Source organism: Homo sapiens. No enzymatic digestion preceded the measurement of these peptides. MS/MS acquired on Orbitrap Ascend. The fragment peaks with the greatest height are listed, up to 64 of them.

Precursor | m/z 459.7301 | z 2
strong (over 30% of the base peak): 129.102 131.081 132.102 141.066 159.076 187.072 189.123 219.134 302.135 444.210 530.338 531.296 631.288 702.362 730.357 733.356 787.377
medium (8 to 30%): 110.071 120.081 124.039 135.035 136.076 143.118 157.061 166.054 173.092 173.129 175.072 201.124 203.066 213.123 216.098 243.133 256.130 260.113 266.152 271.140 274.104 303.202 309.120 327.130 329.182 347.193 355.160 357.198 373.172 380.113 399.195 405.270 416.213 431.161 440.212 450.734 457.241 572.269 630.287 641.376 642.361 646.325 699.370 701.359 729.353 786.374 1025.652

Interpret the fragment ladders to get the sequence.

The uncharged mass of the precursor at m/z 459.7301 (2+) is 917.446 Da.

y-ion series, C-terminus onward, starting at 19.018 (water plus a proton):
y1 132.102: +113.084 = L/I
y2 219.134: +87.032 = S
y3 347.193: +128.059 = Q
Gap from the last y ion to MH+: 571.26 = a gap (residues unknown)

b-ion series, N-terminus onward, starting at 1.007 (a proton):
b2 203.066: +202.059 = a gap that may be A + M, or C + V, or D + S (this step gives no order)
b3 302.135: +99.069 = V
b4 373.172: +71.037 = A
b5 444.210: +71.038 = A
b6 572.269: +128.059 = Q
End of the b ladder to MH+ - H2O: 328.17 = a gap (residues unknown)

Result: [202.059 Da]VAAQQSL, incomplete where a mass is shown. Mass does not tell L from I, so L stands for either.

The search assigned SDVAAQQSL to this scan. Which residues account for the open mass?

SD weighs 202.059, for the gap of 202.059.
The whole peptide comes to 917.445 Da, against 917.446 measured.

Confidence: 99%
Assigned peaks: y(1) = 132.102, y(2) = 219.134, y(3) = 347.193, b(2) = 203.066, b(3) = 302.135, b(4) = 373.172, b(5) = 444.210, b(6) = 572.269, y(2)-H2O = 201.124, y(3)-H2O = 329.182, y(4)-H2O = 457.241, y(7)-NH3 = 699.370, b(4)-H2O = 355.160, a(2) = 175.072, a(5) = 416.213, AAQ internal = 271.140